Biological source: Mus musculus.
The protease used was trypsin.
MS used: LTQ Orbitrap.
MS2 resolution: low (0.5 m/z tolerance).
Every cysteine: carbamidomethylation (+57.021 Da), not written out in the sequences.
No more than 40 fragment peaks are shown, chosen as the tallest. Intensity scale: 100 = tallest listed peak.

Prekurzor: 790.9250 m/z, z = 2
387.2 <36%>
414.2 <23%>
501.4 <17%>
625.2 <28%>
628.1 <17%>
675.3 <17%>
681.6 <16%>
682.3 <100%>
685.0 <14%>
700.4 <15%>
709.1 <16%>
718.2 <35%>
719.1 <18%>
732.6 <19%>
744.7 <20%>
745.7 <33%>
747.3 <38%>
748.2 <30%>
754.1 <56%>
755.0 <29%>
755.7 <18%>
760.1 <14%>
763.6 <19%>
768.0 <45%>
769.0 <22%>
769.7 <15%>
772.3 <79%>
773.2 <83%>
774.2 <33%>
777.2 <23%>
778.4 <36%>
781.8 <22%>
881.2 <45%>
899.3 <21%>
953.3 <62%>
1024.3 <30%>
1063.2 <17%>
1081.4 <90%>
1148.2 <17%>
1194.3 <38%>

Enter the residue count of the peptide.
The peptide has 15 residues.

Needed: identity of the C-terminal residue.
Arginine [R].

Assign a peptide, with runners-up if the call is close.
CLLLGAGTLGCNVAR[+6.0201] 99%

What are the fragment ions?
ion	m/z
y5	625.2
y6	682.3
y9	953.3
y10	1024.3
y11	1081.4
y12	1194.3
b3	387.2
b6	628.1
b7	685.0
b9	899.3
b9-H2O	881.2
prec-H2O++	781.8

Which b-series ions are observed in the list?
b3, b6, b7 and b9.

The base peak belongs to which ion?
The peak at m/z 682.3 comes from y6, that is, the last 6 residues (GCNVAR), charge 1+.

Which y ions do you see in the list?
y5, y6, y9, y10, y11 and y12.

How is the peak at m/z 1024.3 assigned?
m/z 1024.3 = y10; the last 10 residues (AGTLGCNVAR), charge 1+.